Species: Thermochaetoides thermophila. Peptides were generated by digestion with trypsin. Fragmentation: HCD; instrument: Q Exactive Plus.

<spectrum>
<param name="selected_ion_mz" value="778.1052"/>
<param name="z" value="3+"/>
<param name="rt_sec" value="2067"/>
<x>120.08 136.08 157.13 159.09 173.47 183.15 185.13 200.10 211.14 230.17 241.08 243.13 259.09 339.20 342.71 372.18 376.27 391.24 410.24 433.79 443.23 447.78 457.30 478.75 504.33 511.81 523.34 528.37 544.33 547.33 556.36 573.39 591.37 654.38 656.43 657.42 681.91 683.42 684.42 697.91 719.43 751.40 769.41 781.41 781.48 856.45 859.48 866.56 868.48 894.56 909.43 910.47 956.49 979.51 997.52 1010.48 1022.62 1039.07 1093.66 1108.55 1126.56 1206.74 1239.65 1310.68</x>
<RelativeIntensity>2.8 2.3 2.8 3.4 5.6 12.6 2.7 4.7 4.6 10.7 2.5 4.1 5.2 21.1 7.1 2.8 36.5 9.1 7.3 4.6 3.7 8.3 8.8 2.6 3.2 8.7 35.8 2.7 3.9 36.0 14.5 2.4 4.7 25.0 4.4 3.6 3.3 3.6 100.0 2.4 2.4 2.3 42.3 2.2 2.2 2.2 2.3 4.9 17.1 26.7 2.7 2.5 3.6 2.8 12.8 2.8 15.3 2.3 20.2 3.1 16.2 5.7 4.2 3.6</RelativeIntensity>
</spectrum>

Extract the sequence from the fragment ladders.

Neutral mass 2331.294 Da (precursor m/z 778.1052, 3+).

Take water plus a proton (19.018) as the start and read the y series from the C-terminus:
y1 376.27: +357.25 = K(+229.16)
y2 523.34: +147.07 = F
y3 654.38: +131.04 = M
y4 769.41: +115.03 = tentatively D
y5 868.48: +99.07 = V
y6 997.52: +129.04 = E
y7 1126.56: +129.04 = E
y8 1239.65: +113.09 = L/I
y9 1310.68: +71.03 = A
What is left from the last y ion to MH+: 1021.62 = a gap (residues unknown)

From a start of one proton (1.007), the b ions read from the N-terminal end:
b2 457.30: +456.29 = a gap that may be A + R, or L/I + N, or Q + V, after taking off the terminal +229.16 (this step gives no order)
b3 556.36: +99.06 = V
b4 684.42: +128.06 = Q
b5 781.48: +97.06 = P
b6 894.56: +113.08 = L/I
b7 1022.62: +128.06 = Q
b8 1093.66: +71.04 = A
b9 1206.74: +113.08 = L/I

Reading, N- to C-terminus: [456.29 Da]VQPLQALEEV[115.03 Da]MFK(tmt) (unresolved stretches are given as masses). Leu and Ile weigh the same, so both are written L.

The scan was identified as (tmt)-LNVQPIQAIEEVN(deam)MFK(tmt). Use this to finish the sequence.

(tmt)-LN accounts for the 456.29 gap (calc. 456.290).
N(deam) accounts for the 115.03 gap (calc. 115.027).
Whole peptide: calculated 2331.291 Da, measured 2331.294.

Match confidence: 99%
Fragment assignments: 120.08 [immonium F], 157.13 [int. AI-CO], 183.15 [int. PI-CO], 185.13 [int. AI], 200.10 [int. QA], 211.14 [int. PI], 230.17 [whole tag], 241.08 [int. EE-H2O], 243.13 [int. IE], 259.09 [int. EE], 339.20 [int. QPI], 372.18 [int. IEE], 376.27 [y1], 410.24 [int. PIQA], 457.30 [b2], 523.34 [y2], 528.37 [a3], 556.36 [b3], 654.38 [y3], 684.42 [b4], 751.40 [y4-H2O], 769.41 [y4], 781.48 [b5], 866.56 [a6], 868.48 [y5], 894.56 [b6], 979.51 [y6-H2O], 997.52 [y6], 1022.62 [b7], 1093.66 [b8], 1108.55 [y7-H2O], 1126.56 [y7], 1206.74 [b9], 1239.65 [y8], 1310.68 [y9]